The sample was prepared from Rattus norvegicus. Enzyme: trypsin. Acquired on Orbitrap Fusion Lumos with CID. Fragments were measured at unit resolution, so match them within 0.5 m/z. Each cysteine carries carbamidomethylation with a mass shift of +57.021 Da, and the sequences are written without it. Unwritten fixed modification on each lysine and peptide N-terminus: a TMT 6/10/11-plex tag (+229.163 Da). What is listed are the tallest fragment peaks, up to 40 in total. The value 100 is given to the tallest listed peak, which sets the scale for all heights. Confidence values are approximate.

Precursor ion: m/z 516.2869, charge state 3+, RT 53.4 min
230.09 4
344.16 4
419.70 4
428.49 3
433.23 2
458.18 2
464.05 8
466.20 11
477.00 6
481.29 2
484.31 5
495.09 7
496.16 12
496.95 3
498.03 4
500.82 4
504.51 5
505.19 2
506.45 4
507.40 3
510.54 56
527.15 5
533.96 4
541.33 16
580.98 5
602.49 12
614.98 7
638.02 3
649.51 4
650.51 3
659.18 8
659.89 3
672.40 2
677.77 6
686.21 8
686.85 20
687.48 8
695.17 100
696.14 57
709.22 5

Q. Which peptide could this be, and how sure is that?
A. NHKNEFSGR
P(correct): 0.99

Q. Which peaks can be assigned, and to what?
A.
510.54,prec-H2O^3
686.85,b8^2
541.33,b5^2
602.49,y8^2
466.20,y4
614.98,b6^2
709.22,y6
533.96,y7^2
344.16,b1
481.29,b2